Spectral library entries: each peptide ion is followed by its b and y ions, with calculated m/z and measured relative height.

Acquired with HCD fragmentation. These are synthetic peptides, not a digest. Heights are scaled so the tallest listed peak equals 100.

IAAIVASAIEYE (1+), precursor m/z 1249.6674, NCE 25
148.060	1	y1
185.128	2	b2
256.166	10	b3
311.124	3	y2
369.250	14	b4
440.166	3	y3
468.318	18	b5
539.355	27	b6
624.288	1	y5
626.387	34	b7
697.424	100	b8
711.320	3	y6
782.357	7	y7
810.508	46	b9
881.425	3	y8
939.551	40	b10
1102.614	9	b11

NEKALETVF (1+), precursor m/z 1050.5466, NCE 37
244.093	45	b2
372.188	23	b3
443.225	100	b4
556.309	18	b5
685.352	9	b6

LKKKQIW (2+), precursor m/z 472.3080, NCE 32
205.097	76	y1
242.186	16	b2
313.721	8	b5 2+
318.181	13	y2
370.263	33	b6 2+
415.766	57	y6 2+
574.335	18	y4
626.435	44	b5
702.430	100	y5
739.519	42	b6
830.525	30	y6

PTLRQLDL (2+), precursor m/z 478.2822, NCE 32
132.102	21	y1
199.108	17	b2
234.650	2	b4 2+
247.129	16	y2
298.679	16	b5 2+
355.221	6	b6 2+
412.735	55	b7 2+
468.293	8	b4
596.352	18	b5
644.373	19	y5
709.436	15	b6
757.457	55	y6
824.462	36	b7
858.504	100	y7

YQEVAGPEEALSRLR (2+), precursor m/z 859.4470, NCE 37
175.119	33	y1
288.203	8	y2
292.129	100	b2
421.172	75	b3
422.754	5	y7 2+
520.240	11	b4
531.336	3	y4
535.801	10	y9 2+
564.312	21	y10 2+
599.831	22	y11 2+
649.365	24	y12 2+
713.886	16	y13 2+
715.457	13	y6
777.915	16	y14 2+
844.500	9	y7
973.543	3	y8
1070.595	15	y9
1127.617	27	y10
1198.654	31	y11
1297.722	4	y12
1426.765	8	y13
1430.691	5	b13

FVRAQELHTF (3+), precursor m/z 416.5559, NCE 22
166.086	35	y1
202.126	5	b3 2+
237.645	2	b4 2+
247.144	8	b2
267.134	13	y2
301.674	5	b5 2+
366.195	3	b6 2+
403.245	2	b3
404.193	4	y3
474.282	2	b4
491.267	11	b8 2+
501.262	85	y8 2+
517.277	7	y4
541.791	37	b9 2+
550.796	100	y9 2+
602.341	5	b5
646.320	12	y5
731.383	3	b6
844.468	7	b7